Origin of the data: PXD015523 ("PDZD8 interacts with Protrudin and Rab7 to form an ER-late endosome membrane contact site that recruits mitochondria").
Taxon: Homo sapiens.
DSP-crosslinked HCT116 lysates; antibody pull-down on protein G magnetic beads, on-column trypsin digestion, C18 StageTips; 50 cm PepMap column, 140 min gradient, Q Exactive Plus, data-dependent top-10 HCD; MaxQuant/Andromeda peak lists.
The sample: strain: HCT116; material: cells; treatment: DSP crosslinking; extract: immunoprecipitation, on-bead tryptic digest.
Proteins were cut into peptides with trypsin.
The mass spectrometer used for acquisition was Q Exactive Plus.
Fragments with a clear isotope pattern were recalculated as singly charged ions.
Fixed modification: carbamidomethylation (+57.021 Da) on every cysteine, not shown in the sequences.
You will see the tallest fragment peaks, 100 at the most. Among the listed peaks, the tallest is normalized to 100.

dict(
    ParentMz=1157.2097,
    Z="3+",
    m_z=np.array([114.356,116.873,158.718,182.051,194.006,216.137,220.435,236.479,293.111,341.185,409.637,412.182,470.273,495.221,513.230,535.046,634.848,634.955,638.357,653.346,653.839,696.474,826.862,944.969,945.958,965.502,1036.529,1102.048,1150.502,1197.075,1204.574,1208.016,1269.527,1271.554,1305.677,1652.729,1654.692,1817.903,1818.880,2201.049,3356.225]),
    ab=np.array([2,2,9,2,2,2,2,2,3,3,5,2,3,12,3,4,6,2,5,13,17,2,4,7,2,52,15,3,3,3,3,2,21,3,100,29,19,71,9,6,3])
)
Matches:
- EYLYGGGRDEEPSGAAPEGGATPTAAPETPAPPTR (90%)
Modifications: none
Molecular formula: C149H225N41O55
Error: +0.1 ppm
Share of listed intensity explained: 73%
Backbone bonds with an ion: 9 of 34
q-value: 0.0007
Order not fixed by the main ion series: E1-Y2, L3-E11, P12-A15, P17-T22, P23-A25, P27-T29, P30-A31, P32-R35
Identified fragments:
| m/z | ion |
|---|---|
| 1305.677 | y13 |
| 1817.903 | y19 |
| 965.502 | y9 |
| 1652.729 | b16 |
| 1269.527 | b11 |
| 1036.529 | y10 |
| 653.346 | y13++ |
| 944.969 | y20++ |
| 2201.049 | y24 |
| 638.357 | y6 |
| 826.862 | b16++ |
| 470.273 | y4 |
| 293.111 | b2 |
| 513.230 | int(PEGGAT) |
| 412.182 | int(PEGGA) |